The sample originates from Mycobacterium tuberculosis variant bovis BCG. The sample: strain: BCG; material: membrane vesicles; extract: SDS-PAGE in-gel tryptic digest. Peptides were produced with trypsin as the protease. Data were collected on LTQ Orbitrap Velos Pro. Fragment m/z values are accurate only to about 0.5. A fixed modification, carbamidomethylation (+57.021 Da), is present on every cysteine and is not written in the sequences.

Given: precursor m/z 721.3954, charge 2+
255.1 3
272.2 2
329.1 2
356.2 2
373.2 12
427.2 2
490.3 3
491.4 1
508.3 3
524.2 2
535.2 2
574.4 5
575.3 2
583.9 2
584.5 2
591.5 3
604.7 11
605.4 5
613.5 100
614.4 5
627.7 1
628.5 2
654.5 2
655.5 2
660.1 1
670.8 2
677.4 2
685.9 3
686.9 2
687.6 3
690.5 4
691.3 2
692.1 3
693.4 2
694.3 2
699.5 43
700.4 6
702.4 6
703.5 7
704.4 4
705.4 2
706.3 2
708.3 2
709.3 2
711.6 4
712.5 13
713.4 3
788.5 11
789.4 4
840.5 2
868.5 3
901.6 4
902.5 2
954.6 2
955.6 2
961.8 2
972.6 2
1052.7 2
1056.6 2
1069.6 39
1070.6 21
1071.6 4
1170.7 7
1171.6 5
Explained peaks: [(272.2, "y2 +PR"), (574.4, "y5 +STN"), (788.5, "y7 +TI"), (901.6, "y8 +I"), (972.6, "y9 +A"), (1069.6, "y10 +P"), (613.5, "y11++ +R"), (373.2, "b3 +TDR"), (654.5, "b6 +PAI"), (868.5, "b8 +TI"), (1056.6, "b10 +ST"), (1170.7, "b11 +N"), (255.1, "y2-NH3"), (604.7, "y11-H2O++"), (712.5, "parent-H2O++"), (575.3, "y5 13C"), (789.4, "y7 13C"), (902.5, "y8 13C"), (1070.6, "y10 13C"), (1171.6, "b11 13C")]
Assignment: TDRPAITISTNPR
Assignment confidence: 99%
Next best: none
Modified residues: none
Chemical formula: C60H104N20O21
Precursor mass error: +5.4 ppm
Cleavages seen: 8 of 12
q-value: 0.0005